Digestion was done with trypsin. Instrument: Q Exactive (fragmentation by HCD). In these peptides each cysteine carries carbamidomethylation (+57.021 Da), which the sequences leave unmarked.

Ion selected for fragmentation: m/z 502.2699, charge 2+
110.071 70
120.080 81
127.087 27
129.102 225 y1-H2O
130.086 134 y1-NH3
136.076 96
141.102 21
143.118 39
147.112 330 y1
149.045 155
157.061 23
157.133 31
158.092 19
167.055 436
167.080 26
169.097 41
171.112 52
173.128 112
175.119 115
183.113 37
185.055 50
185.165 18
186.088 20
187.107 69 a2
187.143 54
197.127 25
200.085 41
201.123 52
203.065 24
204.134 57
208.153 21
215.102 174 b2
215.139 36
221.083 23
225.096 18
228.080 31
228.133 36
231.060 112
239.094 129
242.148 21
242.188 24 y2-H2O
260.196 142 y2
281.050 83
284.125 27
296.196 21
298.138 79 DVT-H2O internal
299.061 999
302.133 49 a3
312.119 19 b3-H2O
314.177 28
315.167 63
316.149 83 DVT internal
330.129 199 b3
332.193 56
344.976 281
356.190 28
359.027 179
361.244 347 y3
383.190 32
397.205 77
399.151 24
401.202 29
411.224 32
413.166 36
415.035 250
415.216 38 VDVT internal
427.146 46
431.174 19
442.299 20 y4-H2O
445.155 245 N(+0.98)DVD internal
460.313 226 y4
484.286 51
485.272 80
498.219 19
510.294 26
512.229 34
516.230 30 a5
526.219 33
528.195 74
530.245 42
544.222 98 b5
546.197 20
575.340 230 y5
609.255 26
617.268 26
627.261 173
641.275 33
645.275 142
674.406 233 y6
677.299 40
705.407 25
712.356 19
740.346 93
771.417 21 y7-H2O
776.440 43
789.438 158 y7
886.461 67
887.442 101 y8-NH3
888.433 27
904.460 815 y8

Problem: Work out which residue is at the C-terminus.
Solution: Lysine [K].

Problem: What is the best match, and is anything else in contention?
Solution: VN(+0.98)DVDVTIK (99%)

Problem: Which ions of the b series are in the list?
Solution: b2, b3 and b5.

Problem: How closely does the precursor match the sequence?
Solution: Expected m/z 502.2689; deviation +1.9 ppm.

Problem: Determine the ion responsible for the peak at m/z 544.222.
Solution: At m/z 544.222: b5, corresponding to the first 5 residues (VNDVD), charge 1+.

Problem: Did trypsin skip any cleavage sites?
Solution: No, none.